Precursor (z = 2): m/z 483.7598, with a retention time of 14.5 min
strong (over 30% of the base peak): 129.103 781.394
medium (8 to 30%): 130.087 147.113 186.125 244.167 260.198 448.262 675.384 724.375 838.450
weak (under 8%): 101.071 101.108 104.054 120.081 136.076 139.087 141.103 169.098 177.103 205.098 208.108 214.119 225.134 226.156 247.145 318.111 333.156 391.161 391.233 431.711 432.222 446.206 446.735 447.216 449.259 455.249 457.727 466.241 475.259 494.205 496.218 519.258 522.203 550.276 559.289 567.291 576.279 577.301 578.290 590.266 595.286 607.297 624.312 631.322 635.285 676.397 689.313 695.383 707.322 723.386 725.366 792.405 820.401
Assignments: 147.113 -> y1 +K; 260.198 -> y2 +I; 448.262 -> y4 +GM; 577.301 -> y5 +E; 724.375 -> y6 +F; 781.394 -> y7 +G; 455.249 -> y8²⁺ +K; 186.125 -> b2 +GK; 519.258 -> b5 +GFE; 576.279 -> b6 +G; 707.322 -> b7 +M; 820.401 -> b8 +I; 129.103 -> y1-H2O; 130.087 -> y1-NH3; 559.289 -> y5-H2O; 446.735 -> y8-NH3²⁺; 169.098 -> b2-NH3; 225.134 -> b3-H2O; 689.313 -> b7-H2O; 792.405 -> a8; 177.103 -> int(GF-CO); 205.098 -> int(GF); 318.111 -> int(EGM); 391.161 -> int(GFEG); 101.108 -> immonium K; 104.054 -> immonium M; 120.081 -> immonium F
Best candidate: GKGFEGMIK (confidence 99%)
Mods: none | Elemental formula: C43H71N11O12S | Monoisotopic mass: 965.5004 Da | Precursor mass error: +4.8 ppm | Backbone bonds with an ion: 8 of 8 | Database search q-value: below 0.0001 | Neutral mass: 965.505 Da

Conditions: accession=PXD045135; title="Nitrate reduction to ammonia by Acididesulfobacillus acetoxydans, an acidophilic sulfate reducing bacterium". Taxonomy: Acididesulfobacillus acetoxydans. The sample: strain: DSM 29876; material: cells; medium: anoxic basal medium with glycerol and yeast extract; time: mid-exponential phase; treatment: sulfate as electron acceptor (20 mM sulfate). Proteins were subjected to digestion with trypsin. Fragment spectra were generated by HCD and measured on Orbitrap Exploris 480.